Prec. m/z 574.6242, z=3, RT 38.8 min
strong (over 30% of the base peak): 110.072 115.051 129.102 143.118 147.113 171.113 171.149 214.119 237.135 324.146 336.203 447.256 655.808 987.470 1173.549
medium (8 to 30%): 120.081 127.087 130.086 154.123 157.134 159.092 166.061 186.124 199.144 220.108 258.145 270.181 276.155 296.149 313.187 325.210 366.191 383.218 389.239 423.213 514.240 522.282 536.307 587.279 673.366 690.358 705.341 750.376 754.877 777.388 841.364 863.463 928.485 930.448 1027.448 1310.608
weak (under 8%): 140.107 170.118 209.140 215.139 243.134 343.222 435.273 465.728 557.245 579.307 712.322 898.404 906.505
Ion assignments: 110.072 = imm. H, 115.051 = b1, 120.081 = imm. F, 129.102 = y1-H2O, 130.086 = y1-NH3, 147.113 = y1, 159.092 = imm. W, 171.149 = internal-VV-CO, 186.124 = a2, 199.144 = internal-VV, 209.140 = internal-VH-CO, 214.119 = b2, 215.139 = internal-LE-CO, 237.135 = internal-VH, 243.134 = internal-LE, 258.145 = y2-H2O, 276.155 = y2, 296.149 = internal-HW-CO, 313.187 = b3, 324.146 = internal-HW, 336.203 = internal-VVH, 389.239 = y3, 423.213 = internal-VHW, 435.273 = internal-VVVH, 465.728 = y7^2+, 522.282 = internal-VVHW, 536.307 = y4, 587.279 = y9^2+, 655.808 = y10^2+, 673.366 = y5, 705.341 = y11^2+, 754.877 = y12^2+, 930.448 = y7, 987.470 = y8, 1173.549 = y9, 1310.608 = y10
Match: [+43.0058]-AVVVHWGPC[+57.0215]HFLEK
Probability: 85%
Runners-up: n/a
Mods: carbamylation on the N-terminus and carbamidomethylation on C9
Elemental formula: C80H116N22O19S
Calculated monoisotopic mass: 1720.8508 Da
Error: -0.0 ppm
Share of listed intensity explained: 71%
Bond coverage: 12 of 13
Protein: Signal peptide peptidase-like 2A (Sppl2a, Q9JJF9)
Taxon: Mus musculus
Precursor neutral mass: 1720.851 Da

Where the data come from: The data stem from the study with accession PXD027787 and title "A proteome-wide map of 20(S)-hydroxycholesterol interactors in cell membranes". Organism of origin: Mus musculus. Experimental condition: strain: NIH3T3; material: cell lysate; extract: biotinylated 20(S)-hydroxycholesterol probe pulldown. Digestion protease: trypsin. The data were collected using HCD fragmentation.